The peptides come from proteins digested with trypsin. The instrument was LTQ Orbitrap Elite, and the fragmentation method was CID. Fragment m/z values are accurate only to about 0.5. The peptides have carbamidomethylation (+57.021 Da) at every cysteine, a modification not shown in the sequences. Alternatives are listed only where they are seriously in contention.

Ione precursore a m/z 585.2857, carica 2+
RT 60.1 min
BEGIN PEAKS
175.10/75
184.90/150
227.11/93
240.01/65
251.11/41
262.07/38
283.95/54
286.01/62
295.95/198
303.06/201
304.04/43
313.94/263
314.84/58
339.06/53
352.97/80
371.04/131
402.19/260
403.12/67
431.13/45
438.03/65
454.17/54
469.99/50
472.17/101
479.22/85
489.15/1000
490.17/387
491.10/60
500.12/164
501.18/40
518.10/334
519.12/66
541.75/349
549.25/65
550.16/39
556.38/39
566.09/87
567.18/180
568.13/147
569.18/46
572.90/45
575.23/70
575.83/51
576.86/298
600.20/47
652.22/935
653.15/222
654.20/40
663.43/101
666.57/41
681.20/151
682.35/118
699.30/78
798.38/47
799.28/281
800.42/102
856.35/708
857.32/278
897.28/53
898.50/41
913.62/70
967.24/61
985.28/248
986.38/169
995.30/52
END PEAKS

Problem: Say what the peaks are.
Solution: 175.10: y1 +R, 303.06: y2 +Q, 402.19: y3 +V, 489.15: y4 +S, 652.22: y5 +Y, 799.28: y6 +F, 856.35: y7 +G, 985.28: y8 +E, 541.75: y9 2+ +P, 184.90: b2 +SP, 313.94: b3 +E, 371.04: b4 +G, 518.10: b5 +F, 681.20: b6 +Y, 995.30: b9 +SVQ, 472.17: y4-NH3, 295.95: b3-H2O, 352.97: b4-H2O, 500.12: b5-H2O, 403.12: y3 M+1, 490.17: y4 M+1, 501.18: b5-H2O M+1, 519.12: b5 M+1, 653.15: y5 M+1, 800.42: y6 M+1, 857.32: y7 M+1, 986.38: y8 M+1

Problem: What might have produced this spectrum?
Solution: SPEGFYSVQR (0.99)

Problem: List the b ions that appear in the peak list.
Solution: b2, b3, b4, b5, b6 and b9.

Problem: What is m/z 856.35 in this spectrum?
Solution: The m/z 856.35 peak is y7, meaning the last 7 residues (GFYSVQR), charge 1+.

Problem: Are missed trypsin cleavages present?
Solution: It has none.